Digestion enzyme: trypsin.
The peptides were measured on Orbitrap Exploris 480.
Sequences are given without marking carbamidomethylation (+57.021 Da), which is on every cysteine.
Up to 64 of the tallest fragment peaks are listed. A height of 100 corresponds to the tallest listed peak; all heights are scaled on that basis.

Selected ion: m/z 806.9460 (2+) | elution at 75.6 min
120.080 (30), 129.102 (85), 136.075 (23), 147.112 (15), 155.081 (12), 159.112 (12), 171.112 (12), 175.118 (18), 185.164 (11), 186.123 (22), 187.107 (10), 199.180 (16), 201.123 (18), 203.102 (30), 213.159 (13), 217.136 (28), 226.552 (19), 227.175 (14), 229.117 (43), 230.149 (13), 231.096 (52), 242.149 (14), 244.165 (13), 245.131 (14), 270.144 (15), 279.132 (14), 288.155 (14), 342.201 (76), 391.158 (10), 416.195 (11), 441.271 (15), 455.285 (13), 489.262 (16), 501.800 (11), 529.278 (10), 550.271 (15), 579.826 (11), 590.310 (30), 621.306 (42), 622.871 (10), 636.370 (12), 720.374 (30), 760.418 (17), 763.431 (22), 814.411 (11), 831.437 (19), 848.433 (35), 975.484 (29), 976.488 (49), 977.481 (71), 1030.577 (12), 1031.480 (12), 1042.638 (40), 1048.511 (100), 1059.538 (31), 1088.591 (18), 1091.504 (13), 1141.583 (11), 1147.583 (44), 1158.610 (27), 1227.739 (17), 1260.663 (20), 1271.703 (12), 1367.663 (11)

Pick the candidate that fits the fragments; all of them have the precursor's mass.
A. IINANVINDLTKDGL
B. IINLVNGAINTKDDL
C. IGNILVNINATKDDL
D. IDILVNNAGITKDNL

Best fit: D

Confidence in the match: near certain
Annotation:
mz,ion
489.262,y4+
590.310,y5+ +T
760.418,y7+ +GI
1059.538,y10+ +NNA
1158.610,y11+ +V
1271.703,y12+ +L
229.117,b2+ +ID
342.201,b3+ +I
455.285,b4+ +L
1141.583,y11-NH3+
201.123,a2+